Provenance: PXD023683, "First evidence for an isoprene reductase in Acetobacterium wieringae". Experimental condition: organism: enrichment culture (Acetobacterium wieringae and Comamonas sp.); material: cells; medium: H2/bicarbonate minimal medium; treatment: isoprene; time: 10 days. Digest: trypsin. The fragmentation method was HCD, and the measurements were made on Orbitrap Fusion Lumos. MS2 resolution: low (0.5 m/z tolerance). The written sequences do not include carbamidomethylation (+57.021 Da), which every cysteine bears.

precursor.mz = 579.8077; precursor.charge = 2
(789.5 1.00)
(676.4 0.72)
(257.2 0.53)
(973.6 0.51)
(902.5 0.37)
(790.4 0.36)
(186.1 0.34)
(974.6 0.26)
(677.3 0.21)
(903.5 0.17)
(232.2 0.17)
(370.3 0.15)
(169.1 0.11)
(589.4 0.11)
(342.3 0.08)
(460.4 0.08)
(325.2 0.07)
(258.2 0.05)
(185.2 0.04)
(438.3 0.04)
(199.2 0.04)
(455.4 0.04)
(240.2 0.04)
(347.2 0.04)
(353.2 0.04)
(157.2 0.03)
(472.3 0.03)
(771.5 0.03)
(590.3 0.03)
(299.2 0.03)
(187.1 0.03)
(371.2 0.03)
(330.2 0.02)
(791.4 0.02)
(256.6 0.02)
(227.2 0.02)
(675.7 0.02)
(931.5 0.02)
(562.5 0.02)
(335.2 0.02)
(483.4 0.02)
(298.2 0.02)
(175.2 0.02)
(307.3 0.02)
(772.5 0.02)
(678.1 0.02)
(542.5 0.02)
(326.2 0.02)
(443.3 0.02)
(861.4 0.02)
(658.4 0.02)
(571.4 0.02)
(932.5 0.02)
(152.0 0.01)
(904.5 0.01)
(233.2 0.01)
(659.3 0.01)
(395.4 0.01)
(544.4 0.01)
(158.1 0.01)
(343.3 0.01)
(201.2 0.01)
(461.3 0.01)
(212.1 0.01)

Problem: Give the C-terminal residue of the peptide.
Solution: It is arginine (R).

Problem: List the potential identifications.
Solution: GQAIISEIDGR [99%]

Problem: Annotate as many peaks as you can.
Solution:
  789.5 y7+
  676.4 y6+
  257.2 b3+
  973.6 y9+
  902.5 y8+
  790.4 y7+ iso1
  186.1 b2+
  974.6 y9+ iso1
  677.3 y6+ iso1
  903.5 y8+ iso1
  232.2 y2+
  370.3 b4+
  169.1 b2-NH3+
  589.4 y5+
  342.3 a4+
  460.4 y4+
  455.4 a5+
  240.2 b3-NH3+
  347.2 y3+
  353.2 b4-NH3+
  157.2 y1-H2O+
  771.5 y7-H2O+
  590.3 y5+ iso1
  371.2 b4+ iso1
  330.2 y3-NH3+
  483.4 b5+
  175.2 y1+
  461.3 y4+ iso1

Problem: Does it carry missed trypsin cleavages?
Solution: No missed sites.

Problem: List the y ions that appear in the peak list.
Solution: y1, y2, y3, y4, y5, y6, y7, y8 and y9.

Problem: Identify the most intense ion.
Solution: The peak at m/z 789.5 is assigned to y7+, which represents the last 7 residues (ISEIDGR), charge 1+.

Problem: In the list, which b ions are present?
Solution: b2, b3, b4 and b5.